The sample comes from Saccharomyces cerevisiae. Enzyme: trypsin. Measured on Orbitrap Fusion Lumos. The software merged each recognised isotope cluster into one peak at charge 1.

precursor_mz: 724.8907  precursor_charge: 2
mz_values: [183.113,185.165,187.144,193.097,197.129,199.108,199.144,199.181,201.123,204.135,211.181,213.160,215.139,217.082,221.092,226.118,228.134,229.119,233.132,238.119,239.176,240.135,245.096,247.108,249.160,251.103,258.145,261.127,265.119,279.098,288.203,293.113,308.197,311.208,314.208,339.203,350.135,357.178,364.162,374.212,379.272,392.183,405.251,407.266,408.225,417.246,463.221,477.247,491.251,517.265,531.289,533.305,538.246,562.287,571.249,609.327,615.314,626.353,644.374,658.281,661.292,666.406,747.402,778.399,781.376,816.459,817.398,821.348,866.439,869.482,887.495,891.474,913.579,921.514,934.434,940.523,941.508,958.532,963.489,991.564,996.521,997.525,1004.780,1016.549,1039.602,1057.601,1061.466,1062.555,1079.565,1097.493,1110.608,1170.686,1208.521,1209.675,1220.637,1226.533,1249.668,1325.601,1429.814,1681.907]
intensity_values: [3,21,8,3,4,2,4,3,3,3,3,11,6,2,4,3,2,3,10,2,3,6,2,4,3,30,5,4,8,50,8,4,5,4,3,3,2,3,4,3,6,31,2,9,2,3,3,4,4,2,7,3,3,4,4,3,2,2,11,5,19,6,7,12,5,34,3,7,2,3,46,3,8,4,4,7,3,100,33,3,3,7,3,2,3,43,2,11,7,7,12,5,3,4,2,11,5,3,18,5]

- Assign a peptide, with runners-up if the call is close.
  DYLVAATAINEIR (0.99)

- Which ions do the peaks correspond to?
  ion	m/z
y_2	288.203
y_3	417.246
y_4	531.289
y_5	644.374
y_7	816.459
y_8	887.495
y_9	958.532
y_10	1057.601
y_11	1170.686
b_2	279.098
b_3	392.183
b_4	491.251
b_5	562.287
y_8-18	869.482
y_9-18	940.523
y_9-17	941.508
b_6-18	615.314
a_2	251.103
LV-28 internal	185.165
LV internal	213.160
IN internal	228.134
INE internal	357.178

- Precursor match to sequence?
  We calculate m/z 724.8908, so the error is -0.2 ppm.